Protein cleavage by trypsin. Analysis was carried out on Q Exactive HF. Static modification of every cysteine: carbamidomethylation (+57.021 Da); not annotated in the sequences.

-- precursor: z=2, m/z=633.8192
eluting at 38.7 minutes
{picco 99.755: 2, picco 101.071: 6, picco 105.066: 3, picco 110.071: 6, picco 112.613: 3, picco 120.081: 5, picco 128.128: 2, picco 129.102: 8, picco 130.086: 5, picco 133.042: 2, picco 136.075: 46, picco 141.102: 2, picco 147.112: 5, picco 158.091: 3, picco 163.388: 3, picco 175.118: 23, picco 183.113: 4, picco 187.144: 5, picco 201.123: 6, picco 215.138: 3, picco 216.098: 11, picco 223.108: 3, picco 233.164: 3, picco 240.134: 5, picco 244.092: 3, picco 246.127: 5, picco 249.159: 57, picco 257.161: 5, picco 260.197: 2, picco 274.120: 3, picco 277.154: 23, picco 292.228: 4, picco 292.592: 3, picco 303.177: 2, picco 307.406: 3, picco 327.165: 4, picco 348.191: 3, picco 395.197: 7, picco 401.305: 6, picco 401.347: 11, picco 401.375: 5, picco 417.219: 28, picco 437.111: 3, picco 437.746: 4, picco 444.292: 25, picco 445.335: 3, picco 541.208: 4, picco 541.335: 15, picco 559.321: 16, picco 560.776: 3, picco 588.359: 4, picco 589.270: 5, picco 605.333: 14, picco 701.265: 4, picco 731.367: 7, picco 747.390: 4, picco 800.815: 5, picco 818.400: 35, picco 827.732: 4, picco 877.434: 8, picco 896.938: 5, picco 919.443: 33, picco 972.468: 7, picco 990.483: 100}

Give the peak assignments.
175.118 [y1] | 444.292 [y4] | 559.321 [y5] | 731.367 [y7] | 818.400 [y8] | 919.443 [y9] | 990.483 [y10] | 277.154 [b2] | 348.191 [b3] | 158.091 [y1-17] | 257.161 [y2-17] | 972.468 [y10-18] | 249.159 [a2] | 136.075 [imm(Y)]

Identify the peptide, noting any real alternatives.
YLATSGDDGIVR
How sure: very high, 99%
Could also be: none in contention

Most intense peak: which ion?
What appears at m/z 990.483 is y10, namely the last 10 residues (ATSGDDGIVR), charge 1+.

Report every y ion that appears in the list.
y1, y4, y5, y7, y8, y9 and y10.

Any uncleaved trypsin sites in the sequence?
None.

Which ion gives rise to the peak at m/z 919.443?
Peak at m/z 919.443, assigned y9: the last 9 residues (TSGDDGIVR), charge 1+.